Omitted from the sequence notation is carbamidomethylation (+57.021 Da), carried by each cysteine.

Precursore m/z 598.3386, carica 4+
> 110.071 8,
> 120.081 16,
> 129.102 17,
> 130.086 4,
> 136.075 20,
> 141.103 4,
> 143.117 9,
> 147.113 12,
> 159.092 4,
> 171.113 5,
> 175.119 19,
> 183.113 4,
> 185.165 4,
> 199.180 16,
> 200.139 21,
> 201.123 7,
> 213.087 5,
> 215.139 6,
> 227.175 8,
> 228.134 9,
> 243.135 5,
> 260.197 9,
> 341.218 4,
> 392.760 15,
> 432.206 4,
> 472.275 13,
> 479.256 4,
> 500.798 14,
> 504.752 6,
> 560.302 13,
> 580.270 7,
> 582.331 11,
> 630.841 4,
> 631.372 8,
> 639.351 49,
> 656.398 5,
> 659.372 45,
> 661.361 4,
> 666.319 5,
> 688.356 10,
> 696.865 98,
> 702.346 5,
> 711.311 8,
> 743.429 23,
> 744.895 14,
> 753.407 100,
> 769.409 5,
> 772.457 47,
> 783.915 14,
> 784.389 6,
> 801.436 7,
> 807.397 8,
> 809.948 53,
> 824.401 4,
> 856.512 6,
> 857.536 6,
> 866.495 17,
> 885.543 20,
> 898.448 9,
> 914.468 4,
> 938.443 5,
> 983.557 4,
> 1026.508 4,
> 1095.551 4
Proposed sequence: KVTSSGVLLLDNYTDRIQVLR, 0.99
Molecular formula: C105H180N30O33
Precursor error: -3.2 ppm
Intensity explained: 70%
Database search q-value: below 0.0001
Neutral mass: 2389.325 Da
Residues the ladder does not order: K1-G6, T14-D15, R16-L20
Peak labels:
mz,ion
753.407,y12(2+)
696.865,y11(2+)
809.948,y13(2+)
639.351,y10(2+)
772.457,b8
659.372,b7
200.139,QV-28 internal
136.075,Imm-Y
885.543,b9
175.119,y1
866.495,y14(2+)
199.180,LL-28 internal
392.760,y6(2+)
744.895,y12-17(2+)
500.798,y8(2+)
560.302,b6
582.331,y9(2+)
688.356,y11-17(2+)
228.134,QV internal
227.175,LL internal
801.436,y13-17(2+)
201.123,VT internal
341.218,IQV internal
183.113,VT-18 internal
630.841,y10-17(2+)
983.557,y8-17

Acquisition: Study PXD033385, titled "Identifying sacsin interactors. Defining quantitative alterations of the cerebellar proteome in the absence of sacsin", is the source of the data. Species listed for the study: Homo sapiens and Mus musculus. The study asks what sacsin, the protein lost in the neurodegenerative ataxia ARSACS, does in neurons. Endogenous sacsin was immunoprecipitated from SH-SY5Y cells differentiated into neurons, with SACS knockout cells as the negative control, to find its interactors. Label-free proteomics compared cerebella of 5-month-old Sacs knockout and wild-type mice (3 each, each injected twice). The sample: strain: C57BL/6; material: cerebellum; genotype: Sacs knockout; extract: whole tissue lysate (8 M urea); method: Orbitrap Exploris 480. The proteins had been digested by trypsin. Fragmentation was done with HCD.